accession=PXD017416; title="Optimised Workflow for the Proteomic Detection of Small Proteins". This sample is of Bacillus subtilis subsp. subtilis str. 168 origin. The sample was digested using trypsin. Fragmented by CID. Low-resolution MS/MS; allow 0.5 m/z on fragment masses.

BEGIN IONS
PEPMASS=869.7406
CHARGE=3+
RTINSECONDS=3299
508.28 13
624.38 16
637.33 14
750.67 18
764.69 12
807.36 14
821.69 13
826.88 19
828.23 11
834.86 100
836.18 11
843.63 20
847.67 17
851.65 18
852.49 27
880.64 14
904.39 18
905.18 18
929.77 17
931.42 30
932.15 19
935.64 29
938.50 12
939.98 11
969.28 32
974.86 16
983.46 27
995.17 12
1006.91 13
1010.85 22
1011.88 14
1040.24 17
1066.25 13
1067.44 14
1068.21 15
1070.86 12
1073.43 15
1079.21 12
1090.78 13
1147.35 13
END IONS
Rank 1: GAE[+57.0215]ITISASGADENDALNALEETMK
Reliability: speculative, 20%
Other candidates: [+57.0215]-GAEITISASGADENDALNALEETMK, speculative, 15%; something unlisted, fair, 65%
Too few site-determining ions to place the modification firmly.
Measured neutral mass: 2606.200 Da
Fragment ions under the best match: 508.28 -> y4, 624.38 -> b6-H2O, 637.33 -> y5, 750.67 -> y6, 821.69 -> y7, 828.23 -> b17-H2O++, 929.77 -> b19++, 935.64 -> y8, 939.98 -> y18++, 983.46 -> y19++, 1040.24 -> y20++, 1090.78 -> y21++, 1147.35 -> y22++